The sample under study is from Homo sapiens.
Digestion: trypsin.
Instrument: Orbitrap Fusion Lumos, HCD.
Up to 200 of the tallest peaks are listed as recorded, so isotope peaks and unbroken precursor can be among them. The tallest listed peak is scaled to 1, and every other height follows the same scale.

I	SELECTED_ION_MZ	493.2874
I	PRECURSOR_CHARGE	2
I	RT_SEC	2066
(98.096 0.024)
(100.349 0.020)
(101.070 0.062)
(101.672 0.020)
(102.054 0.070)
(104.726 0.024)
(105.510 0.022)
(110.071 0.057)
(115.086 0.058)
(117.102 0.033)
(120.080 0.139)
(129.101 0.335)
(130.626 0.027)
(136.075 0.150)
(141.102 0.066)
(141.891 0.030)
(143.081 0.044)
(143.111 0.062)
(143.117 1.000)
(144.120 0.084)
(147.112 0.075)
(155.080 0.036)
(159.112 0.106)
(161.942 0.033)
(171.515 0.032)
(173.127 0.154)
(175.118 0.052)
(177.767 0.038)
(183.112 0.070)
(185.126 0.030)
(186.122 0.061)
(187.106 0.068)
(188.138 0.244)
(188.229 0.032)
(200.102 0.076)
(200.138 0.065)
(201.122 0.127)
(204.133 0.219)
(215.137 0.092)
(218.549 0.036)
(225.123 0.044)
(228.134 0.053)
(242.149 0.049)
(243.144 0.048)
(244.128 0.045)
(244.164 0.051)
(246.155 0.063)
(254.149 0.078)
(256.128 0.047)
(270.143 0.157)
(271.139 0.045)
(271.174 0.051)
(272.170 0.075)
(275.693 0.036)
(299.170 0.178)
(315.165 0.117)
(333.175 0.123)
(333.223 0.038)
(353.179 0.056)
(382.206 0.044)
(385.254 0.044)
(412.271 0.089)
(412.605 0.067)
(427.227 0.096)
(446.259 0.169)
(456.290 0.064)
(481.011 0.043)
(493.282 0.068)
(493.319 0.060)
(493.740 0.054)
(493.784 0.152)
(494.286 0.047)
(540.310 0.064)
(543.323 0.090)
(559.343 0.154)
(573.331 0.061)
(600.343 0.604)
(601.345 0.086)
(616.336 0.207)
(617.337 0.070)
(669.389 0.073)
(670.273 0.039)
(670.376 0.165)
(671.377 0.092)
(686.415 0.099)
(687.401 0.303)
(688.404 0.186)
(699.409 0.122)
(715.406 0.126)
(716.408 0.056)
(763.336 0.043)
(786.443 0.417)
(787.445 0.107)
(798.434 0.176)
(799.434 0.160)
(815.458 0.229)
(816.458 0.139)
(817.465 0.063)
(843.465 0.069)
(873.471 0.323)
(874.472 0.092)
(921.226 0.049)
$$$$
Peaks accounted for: 143.117 = a1; 129.101 = y1-H2O; 687.401 = y6; 815.458 = y7; 204.133 = y2; 688.404 = y6 isotope; 299.170 = b2; 798.434 = y7-NH3; 446.259 = y4; 670.376 = y6-NH3; 799.434 = y7-NH3 isotope; 559.343 = y5; 816.458 = y7 isotope; 333.175 = y3; 315.165 = y3-H2O; 427.227 = b3; 671.377 = y6-NH3 isotope; 144.120 = a1 isotope; 147.112 = y1; 669.389 = y6-H2O; 102.054 = imm(E); 187.106 = y2-NH3; 493.282 = precursor++; 540.310 = b4; 817.465 = y7 2nd isotope; 101.070 = imm(Q); 186.122 = y2-H2O; 271.174 = a2
Candidate peptides:
1. [+57.0215]-IQQIIEGK (90%)
Mods: carbamidomethylation on the N-terminus
Formula: C43H76N12O14
Error: -0.2 ppm
Cleavages seen: 7 of 7
Source protein: Dynamin-like GTPase OPA1, mitochondrial (OPA1, O60313)
Taxon: Homo sapiens
Order not shown by the fragments: none